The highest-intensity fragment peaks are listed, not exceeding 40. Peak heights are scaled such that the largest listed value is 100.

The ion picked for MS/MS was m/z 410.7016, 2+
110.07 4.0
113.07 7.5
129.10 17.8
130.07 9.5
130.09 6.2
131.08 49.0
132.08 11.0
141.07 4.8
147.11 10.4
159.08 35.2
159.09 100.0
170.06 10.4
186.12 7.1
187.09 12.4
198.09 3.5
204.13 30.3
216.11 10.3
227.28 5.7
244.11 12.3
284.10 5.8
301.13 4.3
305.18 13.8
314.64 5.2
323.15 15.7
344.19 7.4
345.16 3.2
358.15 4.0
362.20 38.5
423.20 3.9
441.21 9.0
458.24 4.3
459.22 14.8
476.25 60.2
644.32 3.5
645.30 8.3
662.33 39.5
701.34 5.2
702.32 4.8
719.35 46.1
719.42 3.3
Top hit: TGWNGTGK, 0.99
Modified residues: none
Formula: C35H53N11O12
Share of listed intensity explained: 86%
Backbone bonds with an ion: 7 of 7
Precursor neutral mass: 819.389 Da
Specificity: one end was not made by the enzyme
Stretches of unproven order: none
Marked peaks:
147.11 y1
204.13 y2
305.18 y3
362.20 y4
476.25 y5
662.33 y6
719.35 y7
159.08 b2
345.16 b3
129.10 y1-H2O
130.09 y1-NH3
186.12 y2-H2O
344.19 y4-H2O
458.24 y5-H2O
459.22 y5-NH3
644.32 y6-H2O
645.30 y6-NH3
323.15 y6-NH3^2+
701.34 y7-H2O
702.32 y7-NH3
141.07 b2-H2O
131.08 a2
216.11 GW-CO internal
244.11 GW internal
301.13 WN internal
358.15 GWN internal
159.09 imm W

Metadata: Digested with trypsin. How were the ions fragmented? By HCD.